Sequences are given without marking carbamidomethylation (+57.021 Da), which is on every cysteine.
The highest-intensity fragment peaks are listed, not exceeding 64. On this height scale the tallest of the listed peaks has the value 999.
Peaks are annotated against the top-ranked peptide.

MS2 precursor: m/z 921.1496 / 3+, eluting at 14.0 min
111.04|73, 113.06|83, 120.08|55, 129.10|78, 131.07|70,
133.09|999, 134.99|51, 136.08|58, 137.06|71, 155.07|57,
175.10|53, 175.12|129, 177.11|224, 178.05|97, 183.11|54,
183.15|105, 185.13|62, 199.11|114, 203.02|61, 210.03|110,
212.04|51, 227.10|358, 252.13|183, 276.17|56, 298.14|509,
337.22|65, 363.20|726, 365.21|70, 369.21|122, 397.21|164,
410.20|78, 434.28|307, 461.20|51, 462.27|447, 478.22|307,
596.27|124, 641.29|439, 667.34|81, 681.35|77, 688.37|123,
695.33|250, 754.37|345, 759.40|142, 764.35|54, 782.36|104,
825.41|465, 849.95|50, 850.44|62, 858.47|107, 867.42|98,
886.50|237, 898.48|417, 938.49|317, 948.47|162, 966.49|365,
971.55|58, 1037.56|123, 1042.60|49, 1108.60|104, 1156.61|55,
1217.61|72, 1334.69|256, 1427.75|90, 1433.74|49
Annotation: 136.08 imm. Y | 175.12 y1 | 185.13 b2 | 199.11 int(PE-CO) | 227.10 int(PE) | 252.13 int(PPG) | 276.17 y2 | 298.14 int(PEA) | 363.20 y3 | 365.21 int(PGPL) | 369.21 b4 | 397.21 int(PEAV) | 410.20 int(PPSQ) | 461.20 y4-NH3 | 462.27 int(PPGPL) | 478.22 y4 | 596.27 int(PPSQGE) | 641.29 y5 | 681.35 b7 | 754.37 y6 | 825.41 y7 | 867.42 b9 | 898.48 y17^2 | 938.49 y8 | 948.47 b10-H2O | 966.49 b10 | 1037.56 y9 | 1108.60 y10 | 1217.61 b13 | 1334.69 y12 | 1427.75 b15
Best match: LASPPSQGEVPPGPLPEAVLALYN[+0.9840]STR (99%)
Mods: deamidation on N24; Theoretical neutral mass: 2760.4334 Da; Protein's organism: Homo sapiens; Neutral mass: 2760.427 Da

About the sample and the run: The sample was obtained from Homo sapiens. Conditions of this sample: material: recombinant latency-associated peptide of TGF-beta1; treatment: PAD2 citrullination. Peptides were produced with trypsin as the protease. Dissociation method: HCD.